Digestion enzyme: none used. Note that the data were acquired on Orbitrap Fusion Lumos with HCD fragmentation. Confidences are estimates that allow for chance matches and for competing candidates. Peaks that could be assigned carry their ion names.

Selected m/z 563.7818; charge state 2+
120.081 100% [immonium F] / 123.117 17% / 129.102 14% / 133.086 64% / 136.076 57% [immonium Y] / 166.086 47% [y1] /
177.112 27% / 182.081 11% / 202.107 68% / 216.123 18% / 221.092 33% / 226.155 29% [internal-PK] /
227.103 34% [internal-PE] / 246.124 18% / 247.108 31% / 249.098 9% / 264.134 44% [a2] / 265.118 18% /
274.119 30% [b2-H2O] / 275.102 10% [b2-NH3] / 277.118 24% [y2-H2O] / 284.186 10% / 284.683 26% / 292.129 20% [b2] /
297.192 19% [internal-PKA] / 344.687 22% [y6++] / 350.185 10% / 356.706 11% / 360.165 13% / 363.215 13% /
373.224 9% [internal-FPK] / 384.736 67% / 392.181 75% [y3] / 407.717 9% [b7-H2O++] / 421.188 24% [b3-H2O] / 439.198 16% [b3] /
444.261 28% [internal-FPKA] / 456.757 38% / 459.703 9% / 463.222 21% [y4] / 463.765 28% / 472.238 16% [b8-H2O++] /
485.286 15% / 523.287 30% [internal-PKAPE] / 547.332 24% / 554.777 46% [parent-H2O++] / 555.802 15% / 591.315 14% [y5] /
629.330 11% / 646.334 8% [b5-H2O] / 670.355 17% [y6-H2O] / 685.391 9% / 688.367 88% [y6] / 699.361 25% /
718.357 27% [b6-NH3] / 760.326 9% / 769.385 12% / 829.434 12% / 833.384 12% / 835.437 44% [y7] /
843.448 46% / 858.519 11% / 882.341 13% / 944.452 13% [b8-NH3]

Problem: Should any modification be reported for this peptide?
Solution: No.

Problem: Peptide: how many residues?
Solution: Residues: 9.

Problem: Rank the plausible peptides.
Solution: QYFPKAPEF
Confidence: 99%
Not ruled out: none

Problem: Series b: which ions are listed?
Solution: b2 and b3.

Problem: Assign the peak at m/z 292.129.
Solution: m/z 292.129 is labelled b2, which refers to the first 2 residues (QY), charge 1+.

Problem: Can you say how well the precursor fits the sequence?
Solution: The computed m/z is 563.7820; the error is therefore -0.4 ppm.